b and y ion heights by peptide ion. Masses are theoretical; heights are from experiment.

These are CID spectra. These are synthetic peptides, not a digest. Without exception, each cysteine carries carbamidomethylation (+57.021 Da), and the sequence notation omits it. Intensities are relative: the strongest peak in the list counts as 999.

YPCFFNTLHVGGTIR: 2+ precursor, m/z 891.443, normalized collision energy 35
BEGIN PEAKS
261.123 | 14 b(2)
288.203 | 14 y(2)
370.214 | 7 y(7)^2
389.251 | 22 y(3)
421.154 | 132 b(3)
446.272 | 87 y(4)
477.280 | 49 y(9)^2
503.294 | 689 y(5)
534.301 | 20 y(10)^2
568.222 | 91 b(4)
602.362 | 540 y(6)
607.836 | 56 y(11)^2
640.300 | 7 b(10)^2
668.811 | 17 b(11)^2
681.370 | 122 y(12)^2
697.322 | 22 b(12)^2
715.291 | 119 b(5)
739.421 | 999 y(7)
747.845 | 19 b(13)^2
761.385 | 866 y(13)^2
804.387 | 49 b(14)^2
809.912 | 915 y(14)^2
829.334 | 185 b(6)
852.505 | 430 y(8)
930.381 | 40 b(7)
953.553 | 356 y(9)
1043.466 | 98 b(8)
1067.596 | 557 y(10)
1180.524 | 342 b(9)
1214.664 | 549 y(11)
1279.593 | 463 b(10)
1336.614 | 85 b(11)
1361.732 | 356 y(12)
1393.636 | 30 b(12)
1494.683 | 24 b(13)
1521.763 | 177 y(13)
1607.767 | 69 b(14)
1618.816 | 5 y(14)
END PEAKS

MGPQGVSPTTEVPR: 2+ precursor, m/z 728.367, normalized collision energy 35
BEGIN PEAKS
272.172 | 98 y(2)
286.122 | 13 b(3)
371.240 | 69 y(3)
400.219 | 3 y(7)^2
414.181 | 62 b(4)
471.202 | 62 b(5)
493.269 | 2 y(9)^2
500.283 | 47 y(4)
570.270 | 385 b(6)
601.330 | 26 y(5)
634.336 | 496 y(12)^2
657.302 | 128 b(7)
662.846 | 129 y(13)^2
702.378 | 31 y(6)
754.355 | 6 b(8)
799.431 | 426 y(7)
855.403 | 20 b(9)
886.463 | 999 y(8)
956.451 | 59 b(10)
985.531 | 150 y(9)
1042.553 | 282 y(10)
1085.493 | 78 b(11)
1170.611 | 16 y(11)
1184.562 | 158 b(12)
1267.664 | 1 y(12)
1281.614 | 10 b(13)
1324.686 | 3 y(13)
END PEAKS

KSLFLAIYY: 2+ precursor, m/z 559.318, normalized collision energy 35
BEGIN PEAKS
182.081 | 177 y(1)
216.134 | 3 b(2)
295.189 | 7 b(5)^2
329.218 | 13 b(3)
345.145 | 797 y(2)
387.250 | 12 b(7)^2
458.229 | 94 y(3)
468.781 | 152 b(8)^2
476.287 | 74 b(4)
529.266 | 166 y(4)
589.371 | 248 b(5)
642.350 | 48 y(5)
660.408 | 149 b(6)
773.492 | 999 b(7)
789.418 | 17 y(6)
902.502 | 4 y(7)
936.555 | 628 b(8)
989.534 | 1 y(8)
END PEAKS

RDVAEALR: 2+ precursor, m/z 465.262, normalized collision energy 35
BEGIN PEAKS
175.119 | 580 y(1)
272.135 | 313 b(2)
280.164 | 6 y(5)^2
288.203 | 33 y(2)
321.664 | 21 b(6)^2
329.698 | 1 y(6)^2
359.240 | 948 y(3)
371.204 | 46 b(3)
387.211 | 1 y(7)^2
442.241 | 131 b(4)
488.283 | 63 y(4)
559.320 | 165 y(5)
571.283 | 938 b(5)
642.321 | 573 b(6)
658.388 | 608 y(6)
755.405 | 999 b(7)
773.415 | 427 y(7)
END PEAKS

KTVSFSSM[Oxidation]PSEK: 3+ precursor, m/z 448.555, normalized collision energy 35
BEGIN PEAKS
147.113 | 19 y(1)
230.624 | 95 y(4)^2
276.155 | 22 y(2)
282.163 | 22 b(5)^2
304.141 | 97 y(5)^2
325.679 | 82 b(6)^2
329.218 | 30 b(3)
347.657 | 68 y(6)^2
363.187 | 29 y(3)
369.195 | 31 b(7)^2
391.173 | 388 y(7)^2
416.250 | 112 b(4)
442.713 | 999 b(8)^2
460.240 | 431 y(4)
464.708 | 46 y(8)^2
491.239 | 6 b(9)^2
508.224 | 67 y(9)^2
534.755 | 20 b(10)^2
557.758 | 73 y(10)^2
563.319 | 330 b(5)
599.276 | 69 b(11)^2
607.276 | 124 y(5)
608.282 | 70 y(11)^2
650.351 | 48 b(6)
694.308 | 105 y(6)
737.383 | 28 b(7)
781.340 | 67 y(7)
884.418 | 23 b(8)
1015.440 | 1 y(9)
END PEAKS